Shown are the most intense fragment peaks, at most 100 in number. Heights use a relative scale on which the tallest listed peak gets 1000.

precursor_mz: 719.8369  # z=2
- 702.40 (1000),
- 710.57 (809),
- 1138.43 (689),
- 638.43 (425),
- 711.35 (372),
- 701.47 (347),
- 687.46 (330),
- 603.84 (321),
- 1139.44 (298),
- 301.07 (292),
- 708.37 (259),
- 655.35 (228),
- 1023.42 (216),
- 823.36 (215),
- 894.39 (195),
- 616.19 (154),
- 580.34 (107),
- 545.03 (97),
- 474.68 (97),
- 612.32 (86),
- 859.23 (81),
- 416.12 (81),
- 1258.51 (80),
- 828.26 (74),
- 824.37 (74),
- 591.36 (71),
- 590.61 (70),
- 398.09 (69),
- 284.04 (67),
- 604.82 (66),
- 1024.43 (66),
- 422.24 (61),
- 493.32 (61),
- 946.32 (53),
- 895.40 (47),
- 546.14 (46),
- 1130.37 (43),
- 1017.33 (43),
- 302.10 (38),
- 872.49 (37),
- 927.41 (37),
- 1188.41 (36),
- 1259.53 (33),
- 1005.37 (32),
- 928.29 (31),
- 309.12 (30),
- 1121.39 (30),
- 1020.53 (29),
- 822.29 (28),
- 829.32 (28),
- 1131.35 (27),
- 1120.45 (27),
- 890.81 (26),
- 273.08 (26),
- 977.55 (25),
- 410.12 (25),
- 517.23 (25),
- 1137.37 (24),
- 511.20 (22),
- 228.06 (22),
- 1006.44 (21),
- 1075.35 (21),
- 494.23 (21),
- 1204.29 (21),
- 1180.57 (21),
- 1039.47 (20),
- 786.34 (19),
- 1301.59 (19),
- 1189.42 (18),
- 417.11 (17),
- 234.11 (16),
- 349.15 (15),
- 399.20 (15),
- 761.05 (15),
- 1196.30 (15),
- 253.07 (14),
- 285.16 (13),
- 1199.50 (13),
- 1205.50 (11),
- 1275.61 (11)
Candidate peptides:
1) YHDEADQSALQR[+6.0201] (99%)
Modified residues: a heavy SILAC label on R12
Formula: C53[13C]6H89N19O23
Calculated mass: 1437.6580 Da
Error: +0.9 ppm
Explained intensity: 57%
Bond coverage: 11 of 11
From protein: General transcription factor 3C polypeptide 1 (GTF3C1, Q12789)
Protein positions: 1246-1257
Matched peaks: 273.08 = a2, 284.04 = b2-NH3, 301.07 = b2, 309.12 = y2, 398.09 = b3-H2O, 399.20 = b3-H2O isotope, 416.12 = b3, 417.11 = b3 isotope, 422.24 = y3, 493.32 = y4, 494.23 = y4 isotope, 517.23 = a4, 545.03 = b4, 546.14 = b4 isotope, 580.34 = y5, 616.19 = b5, 638.43 = y11^2, 708.37 = y6, 710.57 = precursor-H2O^2, 823.36 = y7, 824.37 = y7 isotope, 859.23 = b7, 894.39 = y8, 895.40 = y8 isotope, 946.32 = b8, 1005.37 = y9-H2O, 1017.33 = b9, 1023.42 = y9, 1024.43 = y9 isotope, 1120.45 = y10-H2O, 1121.39 = y10-NH3, 1130.37 = b10, 1131.35 = b10 isotope, 1138.43 = y10, 1139.44 = y10 isotope, 1258.51 = b11, 1259.53 = b11 isotope

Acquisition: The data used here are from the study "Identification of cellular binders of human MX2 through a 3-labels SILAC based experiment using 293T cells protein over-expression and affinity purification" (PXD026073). Species of origin: Homo sapiens. Enzymatic digestion was performed using trypsin. Instrument of acquisition: LTQ Orbitrap Velos. MS2 resolution: low (0.5 m/z tolerance).